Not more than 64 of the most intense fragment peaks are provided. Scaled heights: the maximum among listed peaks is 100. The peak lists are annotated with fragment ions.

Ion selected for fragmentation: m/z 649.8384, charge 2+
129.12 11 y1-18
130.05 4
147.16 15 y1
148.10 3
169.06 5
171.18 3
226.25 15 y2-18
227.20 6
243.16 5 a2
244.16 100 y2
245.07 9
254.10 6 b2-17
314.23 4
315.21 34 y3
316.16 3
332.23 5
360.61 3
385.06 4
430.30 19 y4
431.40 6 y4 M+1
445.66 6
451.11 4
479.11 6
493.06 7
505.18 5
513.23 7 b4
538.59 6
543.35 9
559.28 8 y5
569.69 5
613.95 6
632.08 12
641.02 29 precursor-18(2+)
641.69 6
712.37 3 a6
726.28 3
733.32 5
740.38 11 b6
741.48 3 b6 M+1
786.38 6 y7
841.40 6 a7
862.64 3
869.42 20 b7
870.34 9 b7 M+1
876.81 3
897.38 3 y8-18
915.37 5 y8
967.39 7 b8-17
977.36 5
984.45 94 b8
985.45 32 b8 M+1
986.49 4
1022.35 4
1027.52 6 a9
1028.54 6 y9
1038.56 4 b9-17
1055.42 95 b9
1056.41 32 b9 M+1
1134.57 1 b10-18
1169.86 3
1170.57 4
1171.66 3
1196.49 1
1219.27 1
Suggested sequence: NRLEQVEDAPK [confident]
Modifications: none; Chemical formula: C54H91N17O20; Mass error: -0.3 ppm; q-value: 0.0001; Source protein: Apolipoprotein B-100 (apoba, A0A8N7T7N7); Protein's organism: Danio rerio; Precursor neutral mass: 1297.662 Da; Order taken from the database: N1-R2, Q5-V6

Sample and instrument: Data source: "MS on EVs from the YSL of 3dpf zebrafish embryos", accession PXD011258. Material from Danio rerio was analysed. Conditions of this sample: material: extracellular vesicles. Enzymatic digestion was performed using trypsin. Peptides were fragmented with HCD and the spectra were recorded on LTQ Orbitrap. Expect fragment mass errors of up to 0.5 m/z.